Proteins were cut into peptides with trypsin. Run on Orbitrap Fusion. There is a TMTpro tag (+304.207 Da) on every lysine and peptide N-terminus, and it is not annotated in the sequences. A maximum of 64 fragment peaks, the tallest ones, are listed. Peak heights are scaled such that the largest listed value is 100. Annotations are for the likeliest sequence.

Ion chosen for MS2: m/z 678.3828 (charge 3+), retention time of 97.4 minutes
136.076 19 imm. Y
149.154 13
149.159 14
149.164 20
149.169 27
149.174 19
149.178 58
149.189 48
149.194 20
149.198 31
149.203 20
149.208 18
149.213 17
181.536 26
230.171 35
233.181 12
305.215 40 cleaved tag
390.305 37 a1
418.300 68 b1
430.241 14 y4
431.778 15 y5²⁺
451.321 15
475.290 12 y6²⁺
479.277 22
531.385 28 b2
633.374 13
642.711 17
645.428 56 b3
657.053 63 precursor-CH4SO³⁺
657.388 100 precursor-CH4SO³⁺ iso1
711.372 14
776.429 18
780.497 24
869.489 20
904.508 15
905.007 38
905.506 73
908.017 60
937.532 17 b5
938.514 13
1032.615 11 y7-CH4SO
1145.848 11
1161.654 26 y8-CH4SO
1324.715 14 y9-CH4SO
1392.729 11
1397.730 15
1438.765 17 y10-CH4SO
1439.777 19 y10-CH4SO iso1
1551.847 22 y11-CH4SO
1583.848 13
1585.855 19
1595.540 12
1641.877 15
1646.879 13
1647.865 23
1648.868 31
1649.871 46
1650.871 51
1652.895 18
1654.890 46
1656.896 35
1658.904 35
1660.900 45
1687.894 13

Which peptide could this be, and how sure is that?
* LINYEM[Oxidation]SKRPSA (99%)

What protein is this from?
Mitochondrial pyruvate carrier 1 (Mpc1, P63030), residues 98 to 109.